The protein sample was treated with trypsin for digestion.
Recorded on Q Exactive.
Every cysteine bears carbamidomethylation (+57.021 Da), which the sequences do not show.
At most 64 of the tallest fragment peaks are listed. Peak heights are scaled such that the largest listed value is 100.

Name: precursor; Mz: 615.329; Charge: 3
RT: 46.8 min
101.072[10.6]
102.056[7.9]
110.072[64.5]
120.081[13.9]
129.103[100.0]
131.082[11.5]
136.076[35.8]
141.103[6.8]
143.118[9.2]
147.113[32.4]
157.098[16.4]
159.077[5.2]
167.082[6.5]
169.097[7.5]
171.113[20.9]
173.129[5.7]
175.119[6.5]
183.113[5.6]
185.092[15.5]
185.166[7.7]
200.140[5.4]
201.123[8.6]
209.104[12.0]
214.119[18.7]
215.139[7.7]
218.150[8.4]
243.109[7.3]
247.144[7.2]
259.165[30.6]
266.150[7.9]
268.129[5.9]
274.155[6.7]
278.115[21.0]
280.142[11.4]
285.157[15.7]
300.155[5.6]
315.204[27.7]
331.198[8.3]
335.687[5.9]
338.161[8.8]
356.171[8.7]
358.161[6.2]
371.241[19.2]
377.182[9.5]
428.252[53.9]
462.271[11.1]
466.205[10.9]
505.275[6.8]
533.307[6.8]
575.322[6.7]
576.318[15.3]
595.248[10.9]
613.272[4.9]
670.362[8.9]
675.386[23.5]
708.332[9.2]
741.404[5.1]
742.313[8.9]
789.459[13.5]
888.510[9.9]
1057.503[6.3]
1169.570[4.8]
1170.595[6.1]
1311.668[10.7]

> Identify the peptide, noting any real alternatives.
KYNVAVIEDAAHAFPAK, probability 0.99

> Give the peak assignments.
mz,ion
102.06,immonium E
110.07,immonium H
120.08,immonium F
129.10,y1-H2O
136.08,immonium Y
147.11,y1
200.14,y2-H2O
201.12,y2-NH3
218.15,y2
274.16,b2-H2O
280.14,b5-NH3++
285.16,int. NVA
315.20,y3
335.69,y6++
356.17,int. HAF
358.16,int. IED
377.18,int. YNV
462.27,y4
505.28,b4
533.31,y5
576.32,b5
670.36,y6
675.39,b6
741.40,y7
1311.67,b12

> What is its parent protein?
UDP-4-keto-6-deoxy-N-acetylglucosamine 4-aminotransferase (HMPREF9195_01689, A0AA87NPG8, Treponema medium), residues 155 to 171.

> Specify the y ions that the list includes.
y1, y2, y3, y4, y5, y6 and y7.

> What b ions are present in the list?
b4, b5, b6 and b12.